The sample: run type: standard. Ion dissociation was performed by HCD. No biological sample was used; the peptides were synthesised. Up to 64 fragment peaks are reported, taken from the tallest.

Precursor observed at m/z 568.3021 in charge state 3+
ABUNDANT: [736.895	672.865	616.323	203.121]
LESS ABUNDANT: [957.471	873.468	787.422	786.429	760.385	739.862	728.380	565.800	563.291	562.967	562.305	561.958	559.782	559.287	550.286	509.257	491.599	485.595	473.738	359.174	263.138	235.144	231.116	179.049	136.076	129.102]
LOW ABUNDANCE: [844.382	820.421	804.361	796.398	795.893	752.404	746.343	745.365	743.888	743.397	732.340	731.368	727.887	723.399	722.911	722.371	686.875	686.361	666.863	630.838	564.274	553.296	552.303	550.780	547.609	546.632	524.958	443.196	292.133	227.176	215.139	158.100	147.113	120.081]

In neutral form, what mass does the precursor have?
Applying (m/z − 1.00728) × 3 yields 1701.884 Da.

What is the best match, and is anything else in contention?
1) MVQLTLASERSSPQR: firm, 99%

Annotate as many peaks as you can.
[(736.895, "y13++"), (672.865, "y12++"), (616.323, "y11++"), (203.121, "a2"), (231.116, "b2"), (786.429, "y14++"), (565.800, "y10++"), (359.174, "b3"), (728.380, "y13-NH3++"), (509.257, "y9++"), (491.599, "y13+++"), (473.738, "y8++"), (727.887, "y13-H2O++"), (215.139, "internal LT")]